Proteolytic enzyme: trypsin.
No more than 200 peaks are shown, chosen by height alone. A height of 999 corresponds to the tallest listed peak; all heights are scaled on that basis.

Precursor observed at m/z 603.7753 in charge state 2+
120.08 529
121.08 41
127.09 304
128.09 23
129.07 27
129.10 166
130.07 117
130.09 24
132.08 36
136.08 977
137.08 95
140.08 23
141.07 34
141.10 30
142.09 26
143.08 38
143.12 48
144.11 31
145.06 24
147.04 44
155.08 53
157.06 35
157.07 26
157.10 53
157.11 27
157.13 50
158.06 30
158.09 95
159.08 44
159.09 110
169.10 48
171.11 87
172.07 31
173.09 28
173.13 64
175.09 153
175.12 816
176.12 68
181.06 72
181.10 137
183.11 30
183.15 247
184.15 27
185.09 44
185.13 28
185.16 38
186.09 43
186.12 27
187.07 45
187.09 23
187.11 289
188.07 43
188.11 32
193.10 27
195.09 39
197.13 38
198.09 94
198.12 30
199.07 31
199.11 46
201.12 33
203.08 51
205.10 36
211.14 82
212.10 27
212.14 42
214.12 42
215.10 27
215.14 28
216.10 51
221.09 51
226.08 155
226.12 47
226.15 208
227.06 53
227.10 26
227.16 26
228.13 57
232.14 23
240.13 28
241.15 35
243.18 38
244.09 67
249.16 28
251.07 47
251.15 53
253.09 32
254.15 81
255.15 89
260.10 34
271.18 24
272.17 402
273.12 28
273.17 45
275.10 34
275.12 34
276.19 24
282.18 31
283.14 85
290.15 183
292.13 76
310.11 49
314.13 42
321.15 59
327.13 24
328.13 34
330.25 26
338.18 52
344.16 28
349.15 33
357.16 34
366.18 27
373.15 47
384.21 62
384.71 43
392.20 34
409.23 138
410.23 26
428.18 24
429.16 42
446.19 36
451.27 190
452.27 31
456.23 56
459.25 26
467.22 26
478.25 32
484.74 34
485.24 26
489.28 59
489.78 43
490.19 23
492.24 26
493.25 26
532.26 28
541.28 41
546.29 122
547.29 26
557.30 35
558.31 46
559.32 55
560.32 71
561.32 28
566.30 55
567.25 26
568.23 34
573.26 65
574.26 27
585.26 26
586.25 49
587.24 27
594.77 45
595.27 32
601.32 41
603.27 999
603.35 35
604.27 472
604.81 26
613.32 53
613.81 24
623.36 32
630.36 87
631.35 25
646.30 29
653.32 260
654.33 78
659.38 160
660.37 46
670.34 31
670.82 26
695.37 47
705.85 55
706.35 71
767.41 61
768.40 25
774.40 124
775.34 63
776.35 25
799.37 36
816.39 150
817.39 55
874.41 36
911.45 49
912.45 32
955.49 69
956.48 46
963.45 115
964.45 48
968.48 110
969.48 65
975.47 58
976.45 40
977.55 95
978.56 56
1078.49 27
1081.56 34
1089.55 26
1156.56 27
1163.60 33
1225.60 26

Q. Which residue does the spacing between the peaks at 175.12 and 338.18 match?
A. A residue mass of 163.06, that of tyrosine (Y), matches the observed gap of 163.06.

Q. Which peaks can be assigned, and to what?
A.
* 175.12 = y1
* 338.18 = y2
* 451.27 = y3
* 566.30 = y4
* 653.32 = y5
* 816.39 = y6
* 963.45 = y7
* 1078.49 = y8
* 244.09 = b2
* 157.11 = y1-H2O
* 158.09 = y1-NH3
* 321.15 = y2-NH3
* 226.08 = b2-H2O
* 227.06 = b2-NH3
* 373.15 = b3-H2O
* 216.10 = a2
* 594.77 = parent-H2O 2+
* 120.08 = Imm-F
* 136.08 = Imm-Y
* 121.08 = Imm-F 13C
* 137.08 = Imm-Y 13C
* 176.12 = y1 13C
* 595.27 = parent-H2O 2+ 13C
* 654.33 = y5 13C
* 817.39 = y6 13C
* 964.45 = y7 13C

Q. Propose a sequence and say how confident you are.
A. QDFYSDIYR (prob. 99%)

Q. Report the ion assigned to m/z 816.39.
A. m/z 816.39 = y6; the last 6 residues (YSDIYR), charge 1+.

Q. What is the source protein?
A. Iron hydrogenase large subunit C-terminal domain-containing protein (PTSG_04358, F2U8B5, Salpingoeca rosetta), residues 276 to 284.

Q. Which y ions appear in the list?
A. y1, y2, y3, y4, y5, y6, y7 and y8.